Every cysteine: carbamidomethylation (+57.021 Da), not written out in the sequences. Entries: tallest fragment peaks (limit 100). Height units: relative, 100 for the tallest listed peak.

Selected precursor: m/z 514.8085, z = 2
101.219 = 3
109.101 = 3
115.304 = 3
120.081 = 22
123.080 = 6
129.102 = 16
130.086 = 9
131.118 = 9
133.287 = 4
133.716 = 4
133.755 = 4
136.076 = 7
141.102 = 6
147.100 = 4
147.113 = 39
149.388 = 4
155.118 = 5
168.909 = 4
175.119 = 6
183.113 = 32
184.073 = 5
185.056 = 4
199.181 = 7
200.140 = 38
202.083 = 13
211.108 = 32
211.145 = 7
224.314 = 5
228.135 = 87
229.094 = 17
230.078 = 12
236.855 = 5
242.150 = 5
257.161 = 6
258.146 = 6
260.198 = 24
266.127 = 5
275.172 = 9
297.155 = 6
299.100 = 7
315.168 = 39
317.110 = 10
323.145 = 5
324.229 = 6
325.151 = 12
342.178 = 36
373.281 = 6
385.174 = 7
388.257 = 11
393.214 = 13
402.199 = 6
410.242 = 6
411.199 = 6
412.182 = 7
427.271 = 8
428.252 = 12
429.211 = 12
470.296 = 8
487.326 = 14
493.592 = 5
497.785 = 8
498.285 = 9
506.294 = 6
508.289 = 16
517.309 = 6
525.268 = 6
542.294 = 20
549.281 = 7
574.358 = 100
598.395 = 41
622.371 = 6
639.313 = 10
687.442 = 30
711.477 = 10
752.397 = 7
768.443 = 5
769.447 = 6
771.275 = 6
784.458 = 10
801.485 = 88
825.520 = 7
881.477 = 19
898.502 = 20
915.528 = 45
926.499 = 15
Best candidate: LNNISNIIK
Probability: 99%
Lower-ranked matches: none close
Elemental formula: C45H81N13O14; Calculated monoisotopic mass: 1027.6026 Da; Precursor mass error: -0.1 ppm; Share of listed intensity explained: 63%; Backbone bonds with an ion: 8 of 8; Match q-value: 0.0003; Neutral mass: 1027.602 Da; Stretches of unproven order: none
Ions assigned: y1 at 147.113, y2 at 260.198, y3 at 373.281, y4 at 487.326, y5 at 574.358, y6 at 687.442, y7 at 801.485, y8 at 915.528, b2 at 228.135, b3 at 342.178, b5 at 542.294, y1-H2O at 129.102, y1-NH3 at 130.086, y4-NH3 at 470.296, y7-NH3 at 784.458, y8-NH3 at 898.502, b2-NH3 at 211.108, b3-NH3 at 325.151, b5-NH3 at 525.268, b6-NH3 at 639.313, b7-NH3 at 752.397, a2 at 200.140, precursor-NH3²⁺ at 506.294, int SN-H2O at 184.073, int SN at 202.083, int NN at 229.094, int NIS-H2O at 297.155, int NIS at 315.168, int ISNI at 428.252, int NNIS at 429.211

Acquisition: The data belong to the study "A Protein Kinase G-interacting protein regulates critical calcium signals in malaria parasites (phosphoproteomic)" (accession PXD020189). Species: Plasmodium berghei ANKA. Sample conditions: strain: ANKA. The proteins underwent trypsin digestion. Recorded on Orbitrap Fusion Lumos.